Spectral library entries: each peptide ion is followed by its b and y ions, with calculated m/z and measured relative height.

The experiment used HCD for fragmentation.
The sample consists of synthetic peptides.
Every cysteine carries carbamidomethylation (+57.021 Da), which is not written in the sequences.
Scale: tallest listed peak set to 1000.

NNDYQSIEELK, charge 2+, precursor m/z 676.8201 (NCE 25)
* 147.1128, 203 (y1)
* 229.0931, 641 (b2)
* 260.1969, 234 (y2)
* 344.1201, 563 (b3)
* 389.2395, 182 (y3)
* 423.7320, 14 (y7++)
* 505.2637, 35 (y8++)
* 507.1834, 169 (b4)
* 518.2820, 452 (y4)
* 562.7772, 14 (y9++)
* 619.7986, 79 (y10++)
* 631.3661, 220 (y5)
* 635.2420, 96 (b5)
* 718.3981, 1000 (y6)
* 722.2740, 33 (b6)
* 835.3581, 33 (b7)
* 846.4567, 656 (y7)
* 964.4007, 21 (b8)
* 1009.5201, 688 (y8)
* 1093.4432, 33 (b9)
* 1124.5470, 752 (y9)
* 1206.5273, 18 (b10)
* 1238.5900, 29 (y10)

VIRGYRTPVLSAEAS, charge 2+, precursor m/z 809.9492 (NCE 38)
* 106.0499, 163 (y1)
* 177.0870, 281 (y2)
* 213.1598, 194 (b2)
* 306.1296, 59 (y3)
* 369.2609, 250 (b3)
* 423.7509, 45 (b7++)
* 426.2823, 24 (b4)
* 521.8115, 169 (b9++)
* 578.3535, 136 (b10++)
* 589.3456, 67 (b5)
* 621.8695, 284 (b11++)
* 657.3881, 195 (b12++)
* 703.8730, 143 (y13++)
* 721.9094, 1000 (b13++)
* 745.4468, 68 (b6)
* 757.4279, 335 (b14++)
* 760.4150, 76 (y14++)
* 1030.5527, 39 (y10)
* 1193.6161, 44 (y11)
* 1250.6376, 226 (y12)

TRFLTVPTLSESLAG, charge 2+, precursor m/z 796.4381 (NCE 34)
* 147.0764, 76 (y2)
* 258.1561, 32 (b2)
* 260.1605, 36 (y3)
* 347.1925, 18 (y4)
* 405.2245, 24 (b3)
* 408.2423, 34 (b7++)
* 458.7662, 57 (b8++)
* 515.3082, 51 (b9++)
* 518.3085, 63 (b4)
* 558.8242, 61 (b10++)
* 619.3562, 162 (b5)
* 623.3455, 16 (b11++)
* 666.8615, 20 (b12++)
* 718.4246, 1000 (b6)
* 874.4517, 30 (y9)
* 916.5251, 218 (b8)
* 1029.6091, 219 (b9)
* 1116.6411, 76 (b10)
* 1245.6837, 81 (b11)
* 1332.7158, 166 (b12)
* 1445.7998, 18 (b13)

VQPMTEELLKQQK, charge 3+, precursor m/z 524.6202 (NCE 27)
* 147.1128, 9 (y1)
* 228.1343, 177 (b2)
* 275.1714, 4 (y2)
* 379.2502, 3 (y6++)
* 403.2299, 14 (y3)
* 443.7715, 3 (y7++)
* 508.2928, 4 (y8++)
* 531.3250, 21 (y4)
* 558.8166, 42 (y9++)
* 624.3369, 33 (y10++)
* 644.4090, 14 (y5)
* 672.8632, 1000 (y11++)
* 736.8925, 5 (y12++)
* 757.4930, 10 (y6)
* 886.5356, 10 (y7)
* 1015.5782, 11 (y8)
* 1116.6259, 29 (y9)
* 1247.6664, 5 (y10)